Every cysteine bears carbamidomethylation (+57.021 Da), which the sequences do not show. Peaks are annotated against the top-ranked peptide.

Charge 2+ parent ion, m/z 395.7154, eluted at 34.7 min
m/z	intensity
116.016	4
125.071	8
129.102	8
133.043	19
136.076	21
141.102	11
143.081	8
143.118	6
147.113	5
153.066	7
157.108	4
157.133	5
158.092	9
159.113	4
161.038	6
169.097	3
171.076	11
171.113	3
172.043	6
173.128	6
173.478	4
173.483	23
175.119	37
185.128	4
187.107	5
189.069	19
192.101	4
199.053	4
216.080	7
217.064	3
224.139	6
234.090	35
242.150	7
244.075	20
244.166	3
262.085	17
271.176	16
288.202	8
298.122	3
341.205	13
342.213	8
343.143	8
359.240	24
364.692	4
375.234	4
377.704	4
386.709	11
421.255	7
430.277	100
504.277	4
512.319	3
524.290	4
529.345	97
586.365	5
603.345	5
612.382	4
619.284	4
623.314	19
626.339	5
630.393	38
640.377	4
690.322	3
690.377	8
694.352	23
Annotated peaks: 175.119 [y(1)], 288.202 [y(2)], 359.240 [y(3)], 430.277 [y(4)], 529.345 [y(5)], 630.393 [y(6)], 262.085 [b(2)], 157.108 [y(1)-H2O], 158.092 [y(1)-NH3], 271.176 [y(2)-NH3], 342.213 [y(3)-NH3], 512.319 [y(5)-NH3], 612.382 [y(6)-H2O], 244.075 [b(2)-H2O], 343.143 [b(3)-H2O], 133.043 [a(1)], 234.090 [a(2)], 386.709 [precursor-H2O++], 143.081 [internal AA], 143.118 [internal VA-CO], 157.133 [internal AL-CO], 171.113 [internal VA], 185.128 [internal AL], 242.150 [internal VAA]
Candidate peptides: {"CTVAALR": "99%"}
Modifications: only the fixed ones | Calculated monoisotopic mass: 789.4167 Da | Precursor error: -0.6 ppm | Explained intensity: 63% | Bonds covered: 6 of 6 | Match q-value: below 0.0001 | Source protein: fructose-bisphosphate aldolase (CHLRE_02g093450v5, A8I9H5) | Location: 242-248 | Protein's organism: Chlamydomonas reinhardtii | Precursor neutral mass: 789.416 Da | Stretches of unproven order: none

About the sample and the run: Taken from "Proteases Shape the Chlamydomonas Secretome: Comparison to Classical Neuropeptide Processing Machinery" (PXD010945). The sample analysed here came from Chlamydomonas reinhardtii. Sample details: material: soluble secretome of mating gametes; extract: SDS-PAGE gel slice, tryptic digest. Cleavage enzyme: trypsin. Which instrument and fragmentation? Orbitrap Fusion and HCD.